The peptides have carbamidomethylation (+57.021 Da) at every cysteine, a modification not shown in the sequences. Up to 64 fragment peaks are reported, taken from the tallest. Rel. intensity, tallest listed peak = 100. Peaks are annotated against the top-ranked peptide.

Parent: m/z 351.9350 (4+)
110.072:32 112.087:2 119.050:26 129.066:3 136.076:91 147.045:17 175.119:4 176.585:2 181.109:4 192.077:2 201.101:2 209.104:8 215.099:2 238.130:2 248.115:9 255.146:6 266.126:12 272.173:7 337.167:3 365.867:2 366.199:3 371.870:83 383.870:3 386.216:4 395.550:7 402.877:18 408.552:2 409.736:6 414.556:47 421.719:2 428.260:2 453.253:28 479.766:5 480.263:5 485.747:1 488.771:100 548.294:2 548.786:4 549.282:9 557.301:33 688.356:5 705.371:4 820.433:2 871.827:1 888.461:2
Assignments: immonium H (110.072), immonium R-NH3 (112.087), int GA (129.066), immonium Y (136.076), y1 (175.119), int AH-CO (181.109), int AH (209.104), b4²⁺ (215.099), y2-NH3 (255.146), int GAH (266.126), y2 (272.173), y9³⁺ (371.870), y3 (386.216), y10³⁺ (395.550), y6²⁺ (409.736), y11³⁺ (414.556), int ASLR (428.260), y7²⁺ (453.253), y8-H2O²⁺ (479.766), y8-NH3²⁺ (480.263), y8²⁺ (488.771), y9-H2O²⁺ (548.294), y9-NH3²⁺ (548.786), y4 (549.282), y9²⁺ (557.301), y5-NH3 (688.356)
Top hit: YGAHASLRYNPR
ID confidence: 0.99
Mods: none
Formula: C62H93N21O17
Source protein: Olfactomedin-like protein 3 (OLFML3, Q9NRN5)
Protein positions: 369-380
Protein's organism: Homo sapiens

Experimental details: Organism(s): Homo sapiens. The protease here was trypsin. Tandem mass spectra were obtained by HCD.